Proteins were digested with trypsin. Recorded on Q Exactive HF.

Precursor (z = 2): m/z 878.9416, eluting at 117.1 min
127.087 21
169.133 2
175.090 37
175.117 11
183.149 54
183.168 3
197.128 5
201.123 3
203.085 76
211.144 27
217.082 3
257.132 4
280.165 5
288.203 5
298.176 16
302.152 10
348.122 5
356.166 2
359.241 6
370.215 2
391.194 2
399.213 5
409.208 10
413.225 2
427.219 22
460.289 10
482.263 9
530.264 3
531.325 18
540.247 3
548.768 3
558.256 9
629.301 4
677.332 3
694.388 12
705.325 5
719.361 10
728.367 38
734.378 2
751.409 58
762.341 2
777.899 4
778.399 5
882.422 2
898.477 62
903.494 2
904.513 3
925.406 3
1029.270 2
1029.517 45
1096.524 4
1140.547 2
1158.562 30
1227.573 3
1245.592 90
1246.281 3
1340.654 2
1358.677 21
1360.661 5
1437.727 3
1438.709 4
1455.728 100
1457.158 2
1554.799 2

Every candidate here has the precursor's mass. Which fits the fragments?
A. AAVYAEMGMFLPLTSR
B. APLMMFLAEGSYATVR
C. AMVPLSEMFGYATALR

C

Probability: 99%
Peak identities: 169.133 is int VP-CO, 175.090 is a2, 175.117 is y1, 183.149 is int PL-CO, 197.128 is int VP, 201.123 is int LS, 203.085 is b2, 211.144 is int PL, 217.082 is int SE, 280.165 is int PLS-H2O, 288.203 is y2, 298.176 is int PLS, 302.152 is b3, 348.122 is int SEM, 359.241 is y3, 427.219 is int PLSE, 460.289 is y4, 531.325 is y5, 558.256 is int PLSEM, 694.388 is y6, 705.325 is int PLSEMF, 719.361 is y13-H2O++, 728.367 is b7, 734.378 is y7-NH3, 751.409 is y7, 777.899 is y14++, 778.399 is y14++ 13C, 898.477 is y8, 1029.517 is y9, 1140.547 is y10-H2O, 1158.562 is y10, 1227.573 is y11-H2O, 1245.592 is y11, 1340.654 is y12-H2O, 1358.677 is y12, 1437.727 is y13-H2O, 1438.709 is y13-NH3, 1455.728 is y13, 1554.799 is y14